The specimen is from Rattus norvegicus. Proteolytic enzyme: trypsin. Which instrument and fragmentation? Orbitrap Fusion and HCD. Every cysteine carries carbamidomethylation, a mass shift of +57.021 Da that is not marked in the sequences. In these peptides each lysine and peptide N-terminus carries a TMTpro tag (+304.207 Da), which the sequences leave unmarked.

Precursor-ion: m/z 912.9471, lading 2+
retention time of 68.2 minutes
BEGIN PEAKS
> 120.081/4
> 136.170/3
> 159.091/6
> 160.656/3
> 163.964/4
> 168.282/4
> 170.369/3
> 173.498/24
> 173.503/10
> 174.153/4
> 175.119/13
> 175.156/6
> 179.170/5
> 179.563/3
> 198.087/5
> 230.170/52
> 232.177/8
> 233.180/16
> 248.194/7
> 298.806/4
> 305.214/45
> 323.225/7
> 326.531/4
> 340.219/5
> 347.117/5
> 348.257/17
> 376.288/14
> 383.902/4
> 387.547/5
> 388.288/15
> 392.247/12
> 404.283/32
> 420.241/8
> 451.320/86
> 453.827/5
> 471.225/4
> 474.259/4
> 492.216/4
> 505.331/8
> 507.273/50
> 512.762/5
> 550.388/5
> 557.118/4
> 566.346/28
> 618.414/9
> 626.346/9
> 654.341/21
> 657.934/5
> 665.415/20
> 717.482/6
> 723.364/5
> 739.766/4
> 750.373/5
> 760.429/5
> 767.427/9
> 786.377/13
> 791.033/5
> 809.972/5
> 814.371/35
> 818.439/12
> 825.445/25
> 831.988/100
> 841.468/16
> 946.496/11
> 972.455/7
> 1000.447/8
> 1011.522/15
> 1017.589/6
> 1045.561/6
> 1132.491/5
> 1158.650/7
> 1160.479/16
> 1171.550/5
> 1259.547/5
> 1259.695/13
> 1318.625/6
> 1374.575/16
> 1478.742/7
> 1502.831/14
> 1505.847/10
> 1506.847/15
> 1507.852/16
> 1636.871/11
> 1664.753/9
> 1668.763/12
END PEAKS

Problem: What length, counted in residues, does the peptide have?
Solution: 9 residues.

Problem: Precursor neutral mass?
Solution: 1823.880 Da, which is the difference m/z − 1.00728 multiplied by 2.

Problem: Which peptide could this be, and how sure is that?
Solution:
* SDFCWCVDK: 99%

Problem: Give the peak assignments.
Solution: 451.320 = y1; 566.346 = y2; 665.415 = y3; 825.445 = y4; 1011.522 = y5; 1171.550 = y6; 1318.625 = y7; 392.247 = b1; 507.273 = b2; 654.341 = b3; 814.371 = b4; 1000.447 = b5; 1160.479 = b6; 1259.547 = b7; 1374.575 = b8; 626.346 = a3; 786.377 = a4; 972.455 = a5; 1132.491 = a6; 120.081 = imm(F); 159.091 = imm(W); 305.214 = whole tag